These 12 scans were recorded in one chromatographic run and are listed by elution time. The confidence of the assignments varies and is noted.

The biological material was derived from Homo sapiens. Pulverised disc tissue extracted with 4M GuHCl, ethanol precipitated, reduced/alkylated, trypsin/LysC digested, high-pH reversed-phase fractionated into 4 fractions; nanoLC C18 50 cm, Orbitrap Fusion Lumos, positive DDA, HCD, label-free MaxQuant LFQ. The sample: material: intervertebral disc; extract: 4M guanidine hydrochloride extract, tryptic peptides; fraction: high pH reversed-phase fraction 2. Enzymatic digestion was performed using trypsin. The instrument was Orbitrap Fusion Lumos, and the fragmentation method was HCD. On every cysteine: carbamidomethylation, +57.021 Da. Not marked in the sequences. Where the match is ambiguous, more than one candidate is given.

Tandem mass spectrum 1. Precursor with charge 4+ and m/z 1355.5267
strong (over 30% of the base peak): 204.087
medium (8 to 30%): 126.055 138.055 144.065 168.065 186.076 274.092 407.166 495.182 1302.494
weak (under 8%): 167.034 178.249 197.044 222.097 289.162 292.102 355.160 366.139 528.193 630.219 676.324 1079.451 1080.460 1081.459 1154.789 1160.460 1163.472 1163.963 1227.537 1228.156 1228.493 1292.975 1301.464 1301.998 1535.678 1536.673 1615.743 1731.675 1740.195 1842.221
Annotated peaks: none made
Top candidate: no peptide assigned

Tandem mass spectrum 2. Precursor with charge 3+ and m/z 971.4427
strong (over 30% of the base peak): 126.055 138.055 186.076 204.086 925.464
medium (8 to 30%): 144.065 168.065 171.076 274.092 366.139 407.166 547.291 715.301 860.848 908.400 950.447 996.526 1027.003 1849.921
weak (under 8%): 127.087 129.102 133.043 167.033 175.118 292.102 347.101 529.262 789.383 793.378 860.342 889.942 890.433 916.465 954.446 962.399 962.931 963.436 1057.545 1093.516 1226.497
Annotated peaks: none made
Top candidate: not identified

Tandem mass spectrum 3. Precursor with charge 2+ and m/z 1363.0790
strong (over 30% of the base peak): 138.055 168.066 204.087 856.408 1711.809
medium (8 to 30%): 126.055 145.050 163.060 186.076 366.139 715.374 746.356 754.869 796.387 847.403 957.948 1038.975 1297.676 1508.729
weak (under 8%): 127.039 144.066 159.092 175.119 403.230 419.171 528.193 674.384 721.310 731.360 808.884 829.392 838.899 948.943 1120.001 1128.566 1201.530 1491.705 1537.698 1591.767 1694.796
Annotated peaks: 175.119 y1 +R | 403.230 y3 +LD | 674.384 y6 +GTL | 721.310 b5 | 419.171 b3-H2O | 138.055 HexNAc fragment oxonium | 144.066 HexNAc fragment oxonium | 168.066 HexNAc-2H2O oxonium | 186.076 HexNAc-H2O oxonium | 204.087 HexNAc oxonium | 366.139 HexHexNAc oxonium | 528.193 Hex2HexNAc oxonium | 754.869 Y0^2 | 856.408 Y1^2 | 957.948 Y2^2 | 1038.975 Y3^2 | 1120.001 Y4^2 | 1508.729 Y0 | 1711.809 Y1 | 159.092 Imm-W
Top candidate: YSWFHN(HexNAc2Hex5)GTLLDR (good, 90%)
Mods: an N-glycan of composition HexNAc2Hex5 on N6
Formula: C116H173N21O54
Intensity explained: 76%
Species: Homo sapiens
Residues the ladder does not order: Y1-H5, G7-L9, L10-D11

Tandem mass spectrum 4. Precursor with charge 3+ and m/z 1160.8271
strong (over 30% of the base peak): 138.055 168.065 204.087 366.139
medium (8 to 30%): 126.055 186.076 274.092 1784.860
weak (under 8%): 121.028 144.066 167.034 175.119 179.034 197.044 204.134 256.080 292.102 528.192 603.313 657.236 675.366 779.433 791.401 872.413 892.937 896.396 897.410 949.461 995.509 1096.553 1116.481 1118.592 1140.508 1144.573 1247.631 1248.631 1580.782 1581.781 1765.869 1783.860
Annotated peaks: 204.134 y2 +GK | 779.433 y7 | 995.509 y9 +TD | 1096.553 y10 +T | 138.055 HexNAc fragment oxonium | 144.066 HexNAc fragment oxonium | 168.065 HexNAc-2H2O oxonium | 186.076 HexNAc-H2O oxonium | 204.087 HexNAc oxonium | 366.139 HexHexNAc oxonium | 528.192 Hex2HexNAc oxonium | 1580.782 Y0 | 1783.860 Y1 | 1581.781 Y0 M+1 | 1784.860 Y1 M+1
Top candidate: EAGNITTDGYEILGK, glycosylated (about 1899 Da of glycan, composition uncertain), taking the precursor as the M+1 isotope peak (good, 90%)

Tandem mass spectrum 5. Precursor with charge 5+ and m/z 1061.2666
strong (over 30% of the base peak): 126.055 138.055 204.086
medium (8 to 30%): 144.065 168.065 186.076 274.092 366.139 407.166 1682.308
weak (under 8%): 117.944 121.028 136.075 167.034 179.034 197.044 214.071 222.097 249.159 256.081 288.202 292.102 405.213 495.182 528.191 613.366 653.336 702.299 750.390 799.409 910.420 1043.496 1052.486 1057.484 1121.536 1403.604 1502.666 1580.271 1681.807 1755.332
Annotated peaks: 653.336 y6 | 750.390 y7 +P | 910.420 y8 +C | 1057.484 y9 +F | 1403.604 y13 | 702.299 y13^2 | 1502.666 y14 +V | 405.213 b3 +YIQ | 249.159 a2 | 138.055 HexNAc fragment oxonium | 144.065 HexNAc fragment oxonium | 168.065 HexNAc-2H2O oxonium | 186.076 HexNAc-H2O oxonium | 204.086 HexNAc oxonium | 366.139 HexHexNAc oxonium | 528.191 Hex2HexNAc oxonium | 1121.536 Y1^3 | 1580.271 Y0^2 | 1681.807 Y1^2 | 136.075 Imm-Y | 1682.308 Y1^2 M+1
Top candidate: YIQVVYLHNNNISVVGSSDFCPPGHNTK with an N-glycan of about 2143 Da, composition not settled (good, 90%)

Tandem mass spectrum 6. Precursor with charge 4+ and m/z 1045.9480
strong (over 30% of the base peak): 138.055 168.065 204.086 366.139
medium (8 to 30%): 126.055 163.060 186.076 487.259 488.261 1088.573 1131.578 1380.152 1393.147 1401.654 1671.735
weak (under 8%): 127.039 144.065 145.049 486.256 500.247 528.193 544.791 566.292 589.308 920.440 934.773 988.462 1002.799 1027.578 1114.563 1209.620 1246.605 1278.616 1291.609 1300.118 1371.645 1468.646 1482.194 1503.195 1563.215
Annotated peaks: none made
Top candidate: unassigned

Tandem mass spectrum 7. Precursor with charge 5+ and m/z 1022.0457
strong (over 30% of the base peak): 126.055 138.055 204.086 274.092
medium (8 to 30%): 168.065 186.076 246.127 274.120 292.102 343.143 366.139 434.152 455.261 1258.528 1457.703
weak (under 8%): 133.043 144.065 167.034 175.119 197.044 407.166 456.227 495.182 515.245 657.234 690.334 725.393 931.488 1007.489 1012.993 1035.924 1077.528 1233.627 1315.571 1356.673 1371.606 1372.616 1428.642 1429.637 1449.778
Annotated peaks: none made
Top candidate: not identified

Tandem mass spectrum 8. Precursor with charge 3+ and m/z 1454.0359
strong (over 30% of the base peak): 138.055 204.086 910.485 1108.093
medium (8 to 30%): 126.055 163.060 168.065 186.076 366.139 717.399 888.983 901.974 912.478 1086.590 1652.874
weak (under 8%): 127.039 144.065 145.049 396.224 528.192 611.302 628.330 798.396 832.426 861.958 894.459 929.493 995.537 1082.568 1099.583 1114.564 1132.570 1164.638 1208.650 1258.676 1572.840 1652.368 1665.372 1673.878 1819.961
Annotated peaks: none made
Top candidate: no confident match

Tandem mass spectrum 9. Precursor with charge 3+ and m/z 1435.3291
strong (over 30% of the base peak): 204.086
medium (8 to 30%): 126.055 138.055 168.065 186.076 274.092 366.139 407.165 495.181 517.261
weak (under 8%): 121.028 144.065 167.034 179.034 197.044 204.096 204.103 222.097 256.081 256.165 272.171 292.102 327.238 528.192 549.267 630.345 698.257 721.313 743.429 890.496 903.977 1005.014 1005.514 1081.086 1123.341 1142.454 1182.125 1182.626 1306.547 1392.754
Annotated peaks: none made
Top candidate: unknown

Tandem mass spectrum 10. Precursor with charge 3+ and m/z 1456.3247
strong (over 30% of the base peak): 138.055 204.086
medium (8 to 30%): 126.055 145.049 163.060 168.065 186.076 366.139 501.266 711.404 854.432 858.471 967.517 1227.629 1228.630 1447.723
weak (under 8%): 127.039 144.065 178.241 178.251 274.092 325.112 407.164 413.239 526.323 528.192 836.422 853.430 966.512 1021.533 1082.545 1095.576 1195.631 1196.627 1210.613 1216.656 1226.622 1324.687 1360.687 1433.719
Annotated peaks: none made
Top candidate: unassigned

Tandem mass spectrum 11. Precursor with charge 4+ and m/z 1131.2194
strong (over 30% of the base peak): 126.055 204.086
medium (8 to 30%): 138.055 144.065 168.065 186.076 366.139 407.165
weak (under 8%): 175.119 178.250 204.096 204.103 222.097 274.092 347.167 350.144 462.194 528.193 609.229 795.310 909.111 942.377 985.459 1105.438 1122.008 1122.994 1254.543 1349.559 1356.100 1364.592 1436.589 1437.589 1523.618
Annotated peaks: none made
Top candidate: no reliable match

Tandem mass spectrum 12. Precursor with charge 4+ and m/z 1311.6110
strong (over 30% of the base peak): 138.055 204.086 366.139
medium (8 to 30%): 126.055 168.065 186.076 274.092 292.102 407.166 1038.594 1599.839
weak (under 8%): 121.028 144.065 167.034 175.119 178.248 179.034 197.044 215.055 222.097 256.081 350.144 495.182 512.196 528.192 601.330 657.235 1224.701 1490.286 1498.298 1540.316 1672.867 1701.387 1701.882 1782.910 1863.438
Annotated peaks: none made
Top candidate: none found